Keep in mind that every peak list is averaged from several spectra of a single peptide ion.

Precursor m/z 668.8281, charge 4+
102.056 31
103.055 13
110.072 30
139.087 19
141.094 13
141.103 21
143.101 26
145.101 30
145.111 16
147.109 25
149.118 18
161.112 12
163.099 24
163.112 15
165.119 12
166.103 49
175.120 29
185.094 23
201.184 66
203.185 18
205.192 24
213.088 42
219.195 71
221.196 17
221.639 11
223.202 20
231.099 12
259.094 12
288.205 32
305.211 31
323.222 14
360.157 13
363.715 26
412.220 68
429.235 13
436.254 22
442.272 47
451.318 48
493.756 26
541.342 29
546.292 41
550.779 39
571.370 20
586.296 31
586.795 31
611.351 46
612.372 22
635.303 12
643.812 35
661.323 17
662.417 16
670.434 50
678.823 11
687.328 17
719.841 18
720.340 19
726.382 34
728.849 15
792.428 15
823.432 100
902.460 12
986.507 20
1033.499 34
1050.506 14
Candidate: [+304.2054]-HVANMENAN[+0.9840]STEFVPDC[+57.0215]K[+304.2054], high
Mods: an iTRAQ 8-plex tag on the N-terminus, deamidation on N9, carbamidomethylation on C17 and an iTRAQ 8-plex tag on K18 | Bonds covered: 13 of 17 | Protein match: CTP synthase (pyrG, P0A7E5) | Protein's organism: Escherichia coli | Order taken from the database: A3-N4, T11-V14
Identified fragments: 451.32 = y1 | 611.35 = y2 | 726.38 = y3 | 823.43 = y4 | 412.22 = y4(2+) | 442.27 = b1 | 221.64 = b1(2+) | 541.34 = b2 | 363.72 = b4(2+) | 429.24 = b5(2+) | 986.51 = b6 | 493.76 = b6(2+) | 550.78 = b7(2+) | 586.30 = b8(2+) | 643.81 = b9(2+) | 687.33 = b10(2+) | 635.30 = b9-NH3(2+) | 728.85 = b11-H2O(2+) | 102.06 = immonium E | 110.07 = immonium H | 305.21 = whole tag | 586.80 = b8(2+) isotope

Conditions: Sampled organism(s): Escherichia coli. These are HCD spectra.